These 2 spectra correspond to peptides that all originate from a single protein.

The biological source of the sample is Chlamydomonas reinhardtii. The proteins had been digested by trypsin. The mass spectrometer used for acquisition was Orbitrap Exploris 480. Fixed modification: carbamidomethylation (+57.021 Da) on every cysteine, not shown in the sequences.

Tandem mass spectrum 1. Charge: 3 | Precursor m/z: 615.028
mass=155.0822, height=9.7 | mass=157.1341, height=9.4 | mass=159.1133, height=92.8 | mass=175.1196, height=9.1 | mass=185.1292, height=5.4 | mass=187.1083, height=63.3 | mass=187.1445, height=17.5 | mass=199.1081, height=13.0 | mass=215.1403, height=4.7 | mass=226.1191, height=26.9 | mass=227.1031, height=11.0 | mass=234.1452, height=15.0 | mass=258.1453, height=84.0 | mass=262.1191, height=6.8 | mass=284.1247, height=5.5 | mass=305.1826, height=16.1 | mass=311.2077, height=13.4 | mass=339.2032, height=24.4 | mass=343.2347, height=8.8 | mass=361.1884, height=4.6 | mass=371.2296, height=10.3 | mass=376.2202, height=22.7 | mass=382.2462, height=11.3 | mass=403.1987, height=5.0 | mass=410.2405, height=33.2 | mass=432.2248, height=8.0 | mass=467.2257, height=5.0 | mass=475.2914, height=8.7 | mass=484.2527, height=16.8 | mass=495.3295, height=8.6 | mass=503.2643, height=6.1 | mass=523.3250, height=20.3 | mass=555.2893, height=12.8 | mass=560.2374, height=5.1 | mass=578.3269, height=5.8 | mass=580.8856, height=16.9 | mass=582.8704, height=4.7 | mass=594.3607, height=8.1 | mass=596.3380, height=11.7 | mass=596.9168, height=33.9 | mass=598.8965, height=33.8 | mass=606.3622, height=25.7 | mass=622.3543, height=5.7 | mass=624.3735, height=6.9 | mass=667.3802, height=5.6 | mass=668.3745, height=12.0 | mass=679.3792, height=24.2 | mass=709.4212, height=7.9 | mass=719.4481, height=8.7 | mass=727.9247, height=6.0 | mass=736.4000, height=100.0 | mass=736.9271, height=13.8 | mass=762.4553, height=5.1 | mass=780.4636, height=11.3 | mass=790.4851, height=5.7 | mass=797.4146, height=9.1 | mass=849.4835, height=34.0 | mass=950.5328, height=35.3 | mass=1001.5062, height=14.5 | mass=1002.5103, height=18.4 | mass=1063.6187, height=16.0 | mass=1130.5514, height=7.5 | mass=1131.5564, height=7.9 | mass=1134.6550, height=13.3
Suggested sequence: SVALPGALALTIGGFVAASK, 99%
Assigned peaks:
736.4000 y8
159.1133 a2
258.1453 b3
187.1083 b2
950.5328 y10
849.4835 y9
410.2405 internal PGALA
226.1191 internal PGA
339.2032 internal ALPG
679.3792 y7
376.2202 y4
523.3250 internal PGALAL
187.1445 internal LT-CO
305.1826 y3
1063.6187 y11
234.1452 y2
736.9271 y16++
1134.6550 y12
596.3380 b7
780.4636 b9
371.2296 b4
155.0822 internal PG
157.1341 internal AL-CO
343.2347 a4
475.2914 y5
709.4212 b8
624.3735 y13++
262.1191 internal GGF
727.9247 y16-H2O++
578.3269 b7-H2O
622.3543 y6
185.1292 internal AL
762.4553 b9-H2O
215.1403 internal LT
361.1884 internal GGFV

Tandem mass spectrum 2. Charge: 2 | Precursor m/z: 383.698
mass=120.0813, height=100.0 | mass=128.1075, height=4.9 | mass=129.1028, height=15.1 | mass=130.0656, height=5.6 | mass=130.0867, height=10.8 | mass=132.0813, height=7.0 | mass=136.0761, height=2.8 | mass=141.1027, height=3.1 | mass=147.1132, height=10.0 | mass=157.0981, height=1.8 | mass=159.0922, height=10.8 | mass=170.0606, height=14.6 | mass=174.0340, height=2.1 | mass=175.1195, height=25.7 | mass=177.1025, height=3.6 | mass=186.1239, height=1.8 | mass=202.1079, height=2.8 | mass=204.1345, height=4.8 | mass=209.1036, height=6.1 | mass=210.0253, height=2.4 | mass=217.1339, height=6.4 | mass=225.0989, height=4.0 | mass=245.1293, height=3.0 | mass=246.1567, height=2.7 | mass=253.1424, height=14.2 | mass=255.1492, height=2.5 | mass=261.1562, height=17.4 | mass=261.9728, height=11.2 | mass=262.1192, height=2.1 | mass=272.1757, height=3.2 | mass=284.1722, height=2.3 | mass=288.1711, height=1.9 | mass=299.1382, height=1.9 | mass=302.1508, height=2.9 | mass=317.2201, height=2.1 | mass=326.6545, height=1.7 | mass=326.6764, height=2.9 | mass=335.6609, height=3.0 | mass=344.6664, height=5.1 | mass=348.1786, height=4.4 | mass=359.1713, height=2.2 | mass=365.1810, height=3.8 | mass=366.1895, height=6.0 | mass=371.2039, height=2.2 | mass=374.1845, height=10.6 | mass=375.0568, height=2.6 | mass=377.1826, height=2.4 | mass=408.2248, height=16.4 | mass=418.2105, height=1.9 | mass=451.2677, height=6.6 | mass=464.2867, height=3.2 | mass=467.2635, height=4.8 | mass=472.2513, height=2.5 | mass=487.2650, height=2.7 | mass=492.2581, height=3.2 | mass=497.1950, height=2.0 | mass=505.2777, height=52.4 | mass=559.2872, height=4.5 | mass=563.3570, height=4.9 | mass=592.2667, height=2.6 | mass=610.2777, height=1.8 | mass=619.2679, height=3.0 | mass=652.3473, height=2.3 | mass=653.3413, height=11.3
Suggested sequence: GGFPFGGK, 99%
Assigned peaks:
120.0813 imm F
505.2777 y5
261.1562 y3
408.2248 y4
129.1028 y1-H2O
253.1424 y5++
130.0867 y1-NH3
147.1132 y1
217.1339 internal FP-CO
204.1345 y2
245.1293 internal FP
302.1508 internal GFP
326.6764 y6++
652.3473 y6
359.1713 b4
262.1192 b3
186.1239 y2-H2O

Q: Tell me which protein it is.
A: Cytochrome b6-f complex subunit petO, chloroplastic (PETO, Q9LLC6).

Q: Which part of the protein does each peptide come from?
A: SVALPGALALTIGGFVAASK (116-135), GGFPFGGK (190-197).

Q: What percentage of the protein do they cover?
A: 14% of the sequence (28 out of 198 residues).